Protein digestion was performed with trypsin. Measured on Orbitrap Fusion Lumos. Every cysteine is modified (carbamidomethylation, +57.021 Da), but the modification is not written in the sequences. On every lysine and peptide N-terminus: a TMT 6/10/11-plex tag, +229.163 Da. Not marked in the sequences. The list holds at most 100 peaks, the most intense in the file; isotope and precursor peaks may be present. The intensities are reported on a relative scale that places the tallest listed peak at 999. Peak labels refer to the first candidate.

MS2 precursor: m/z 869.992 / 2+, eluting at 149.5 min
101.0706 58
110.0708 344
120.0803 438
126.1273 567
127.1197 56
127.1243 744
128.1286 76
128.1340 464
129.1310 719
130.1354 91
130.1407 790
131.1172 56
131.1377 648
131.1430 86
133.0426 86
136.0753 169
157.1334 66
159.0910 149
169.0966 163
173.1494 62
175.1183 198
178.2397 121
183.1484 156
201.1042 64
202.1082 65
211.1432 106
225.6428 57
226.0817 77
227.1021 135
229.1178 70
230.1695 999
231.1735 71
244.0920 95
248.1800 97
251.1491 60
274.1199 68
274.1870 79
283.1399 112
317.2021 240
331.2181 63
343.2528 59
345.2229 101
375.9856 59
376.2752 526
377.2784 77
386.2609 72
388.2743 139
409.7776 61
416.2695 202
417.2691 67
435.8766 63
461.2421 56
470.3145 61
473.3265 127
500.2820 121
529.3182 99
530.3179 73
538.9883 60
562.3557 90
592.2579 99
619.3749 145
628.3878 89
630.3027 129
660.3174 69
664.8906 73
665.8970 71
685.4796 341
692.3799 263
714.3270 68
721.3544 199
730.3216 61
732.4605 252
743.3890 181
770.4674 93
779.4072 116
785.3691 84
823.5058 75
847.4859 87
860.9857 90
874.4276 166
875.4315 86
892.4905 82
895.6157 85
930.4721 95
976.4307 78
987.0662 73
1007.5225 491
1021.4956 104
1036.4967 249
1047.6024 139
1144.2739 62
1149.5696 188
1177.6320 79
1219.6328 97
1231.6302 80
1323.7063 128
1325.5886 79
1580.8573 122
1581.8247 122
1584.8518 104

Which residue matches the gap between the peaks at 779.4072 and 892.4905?
The observed gap, 113.0833, agrees with the residue mass of leucine or isoleucine (L/I), 113.0841.

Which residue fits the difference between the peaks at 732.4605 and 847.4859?
Peak-to-peak difference 115.0254; matches aspartate (D), residue mass 115.0269.

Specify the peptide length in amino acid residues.
The peptide has 11 residues.

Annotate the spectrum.
- immonium F, 120.0803
- tag reporter, 126.1273
- tag reporter, 127.1197
- tag reporter, 127.1243
- tag reporter, 128.1286
- tag reporter, 128.1340
- tag reporter, 129.1310
- tag reporter, 130.1354
- tag reporter, 130.1407
- tag reporter, 131.1377
- tag reporter, 131.1430
- immonium W, 159.0910
- intact tag, 230.1695
- intact tag 13C, 231.1735
- b1+, 317.2021
- y1+, 376.2752
- y1+ 13C, 377.2784
- a2+, 388.2743
- b2+, 416.2695
- b2+ 13C, 417.2691
- y2+, 562.3557
- y3+, 619.3749
- b4+, 692.3799
- y4+, 732.4605
- b5+, 779.4072
- y5+, 847.4859
- precursor-H2O++, 860.9857
- b6+, 892.4905
- b7+, 1007.5225
- y7+, 1047.6024
- b9+, 1177.6320
- y9+, 1323.7063

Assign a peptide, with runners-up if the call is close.
- SVFESLDLGWK [99%]